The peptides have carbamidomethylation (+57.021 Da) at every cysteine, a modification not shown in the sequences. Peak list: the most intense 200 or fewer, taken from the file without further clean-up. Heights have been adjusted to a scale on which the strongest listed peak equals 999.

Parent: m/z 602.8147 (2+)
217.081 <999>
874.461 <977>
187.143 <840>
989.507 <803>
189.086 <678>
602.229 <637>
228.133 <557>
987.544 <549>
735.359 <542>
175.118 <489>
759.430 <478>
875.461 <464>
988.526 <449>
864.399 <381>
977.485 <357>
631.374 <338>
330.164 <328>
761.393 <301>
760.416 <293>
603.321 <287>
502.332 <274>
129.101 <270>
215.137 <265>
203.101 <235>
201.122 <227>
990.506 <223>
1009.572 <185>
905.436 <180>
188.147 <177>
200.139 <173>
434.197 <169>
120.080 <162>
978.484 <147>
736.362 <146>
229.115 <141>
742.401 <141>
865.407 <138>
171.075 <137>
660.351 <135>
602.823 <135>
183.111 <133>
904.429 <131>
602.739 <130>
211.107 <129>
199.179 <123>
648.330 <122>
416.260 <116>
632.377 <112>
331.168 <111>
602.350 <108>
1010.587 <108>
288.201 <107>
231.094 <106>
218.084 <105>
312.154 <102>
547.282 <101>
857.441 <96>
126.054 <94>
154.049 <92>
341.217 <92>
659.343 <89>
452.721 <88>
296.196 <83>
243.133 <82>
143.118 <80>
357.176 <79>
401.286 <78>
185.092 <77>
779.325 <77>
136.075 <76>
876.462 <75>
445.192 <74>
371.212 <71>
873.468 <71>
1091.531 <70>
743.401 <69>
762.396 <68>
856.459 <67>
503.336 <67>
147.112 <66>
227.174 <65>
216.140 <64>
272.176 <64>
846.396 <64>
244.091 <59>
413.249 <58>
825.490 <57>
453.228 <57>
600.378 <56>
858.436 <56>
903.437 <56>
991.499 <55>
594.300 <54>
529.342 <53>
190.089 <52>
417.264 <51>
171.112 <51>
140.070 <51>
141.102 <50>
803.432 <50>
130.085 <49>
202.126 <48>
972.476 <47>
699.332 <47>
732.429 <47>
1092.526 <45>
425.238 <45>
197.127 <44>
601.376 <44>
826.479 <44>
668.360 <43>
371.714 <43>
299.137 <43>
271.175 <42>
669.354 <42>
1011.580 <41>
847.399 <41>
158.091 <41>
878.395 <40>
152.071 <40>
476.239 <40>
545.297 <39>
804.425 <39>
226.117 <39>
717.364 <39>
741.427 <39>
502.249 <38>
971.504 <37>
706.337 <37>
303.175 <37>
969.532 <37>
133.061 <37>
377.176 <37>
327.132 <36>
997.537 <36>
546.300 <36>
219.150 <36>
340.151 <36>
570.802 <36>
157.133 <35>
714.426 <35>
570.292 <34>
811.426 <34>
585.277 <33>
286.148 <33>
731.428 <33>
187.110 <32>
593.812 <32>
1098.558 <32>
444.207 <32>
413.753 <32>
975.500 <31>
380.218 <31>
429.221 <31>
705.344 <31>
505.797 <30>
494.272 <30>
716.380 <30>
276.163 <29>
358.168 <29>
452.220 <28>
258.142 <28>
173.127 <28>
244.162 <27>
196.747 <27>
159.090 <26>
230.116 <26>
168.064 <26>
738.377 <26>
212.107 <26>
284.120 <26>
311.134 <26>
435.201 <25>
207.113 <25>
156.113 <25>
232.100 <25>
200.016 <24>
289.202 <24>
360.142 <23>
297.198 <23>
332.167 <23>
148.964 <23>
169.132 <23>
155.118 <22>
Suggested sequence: LNLESTLGSDR
Reliability: confident
PTMs: none; Chemical formula: C49H85N15O20; Error: +4.4 ppm; Matched intensity: 18%; Bonds covered: 9 of 10; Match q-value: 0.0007; Protein: tRNA (32-2'-O)-methyltransferase regulator THADA (CELE_Y92H12A.5, W6RTG0); Residues: 493-503; Measured neutral mass: 1203.615 Da; Order not shown by the fragments: S9-D10
What each peak is:
y1-NH3 158.091
y1 175.118
a2 200.139
b2-NH3 211.107
b2 228.133
internal-LGS 258.142
b3 341.217
internal-NLE 357.176
y3 377.176
y4 434.197
y4 isotope 435.201
internal-NLES 444.207
y5 547.282
precursor-NH3++ 594.300
y6 648.330
y7 735.359
y7 isotope 736.362
y8-H2O 846.396
y8-H2O isotope 847.399
y8 864.399
y8 isotope 865.407
y9 977.485
y9 isotope 978.484
y10 1091.531
y10 isotope 1092.526
Apparently also in the isolation window: SELDQETLLR [z=2] - b2 217.081, y2 288.201, b3 330.164, y3 401.286, b4 445.192, y4 502.332, y5 631.374, y6 759.430, y7 874.461, y8 987.544

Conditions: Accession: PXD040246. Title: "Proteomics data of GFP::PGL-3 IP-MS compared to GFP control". The biological source of the sample is Caenorhabditis elegans. Sample conditions: material: embryos; treatment: heat stress (26 °C); extract: GFP-Trap immunoprecipitation. Proteolytic enzyme: trypsin. The instrument was Orbitrap Exploris 480, and the fragmentation method was HCD.